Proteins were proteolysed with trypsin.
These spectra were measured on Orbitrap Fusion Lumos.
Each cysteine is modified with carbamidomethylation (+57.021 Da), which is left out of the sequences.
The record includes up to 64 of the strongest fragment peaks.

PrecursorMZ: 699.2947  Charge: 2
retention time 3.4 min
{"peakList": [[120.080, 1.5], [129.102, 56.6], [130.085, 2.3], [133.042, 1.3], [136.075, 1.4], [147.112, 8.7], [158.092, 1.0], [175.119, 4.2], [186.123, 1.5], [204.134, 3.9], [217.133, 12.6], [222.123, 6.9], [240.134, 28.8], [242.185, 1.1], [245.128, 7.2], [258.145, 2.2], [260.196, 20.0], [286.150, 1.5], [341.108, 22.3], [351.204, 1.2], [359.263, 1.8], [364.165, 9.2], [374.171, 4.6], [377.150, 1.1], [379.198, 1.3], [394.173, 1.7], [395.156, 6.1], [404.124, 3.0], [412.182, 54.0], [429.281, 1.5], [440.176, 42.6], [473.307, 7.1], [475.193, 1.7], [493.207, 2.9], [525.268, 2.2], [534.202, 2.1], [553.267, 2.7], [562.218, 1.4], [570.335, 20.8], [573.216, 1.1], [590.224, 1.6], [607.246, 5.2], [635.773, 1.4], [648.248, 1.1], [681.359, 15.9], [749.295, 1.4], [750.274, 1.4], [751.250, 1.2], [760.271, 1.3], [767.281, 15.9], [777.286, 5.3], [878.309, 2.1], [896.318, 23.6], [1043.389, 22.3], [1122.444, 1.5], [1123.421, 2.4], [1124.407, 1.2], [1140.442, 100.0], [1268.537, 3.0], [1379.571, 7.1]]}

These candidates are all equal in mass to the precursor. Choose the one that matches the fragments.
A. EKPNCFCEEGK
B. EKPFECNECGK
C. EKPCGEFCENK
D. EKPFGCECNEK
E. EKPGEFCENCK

The peptide is EKPFECNECGK (B). Matched b and y fragment ions: 6 for A, 11 for B, 5 for C, 7 for D and 5 for E.

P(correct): 0.99
Identified fragments:
| m/z | ion |
|---|---|
| 120.080 | imm F |
| 129.102 | y1-H2O |
| 130.085 | y1-NH3 |
| 133.042 | imm C(cam) |
| 147.112 | y1 |
| 186.123 | y2-H2O |
| 204.134 | y2 |
| 217.133 | int. PF-CO |
| 240.134 | b2-H2O |
| 245.128 | int. PF |
| 258.145 | b2 |
| 364.165 | y3 |
| 374.171 | int. PFE |
| 404.124 | int. ECN |
| 475.193 | y4-H2O |
| 493.207 | y4 |
| 534.202 | int. PFEC |
| 590.224 | y5-NH3 |
| 607.246 | y5 |
| 767.281 | y6 |
| 777.286 | int. PFECNE |
| 878.309 | y7-H2O |
| 896.318 | y7 |
| 1043.389 | y8 |
| 1123.421 | y9-NH3 |
| 1140.442 | y9 |
| 1268.537 | y10 |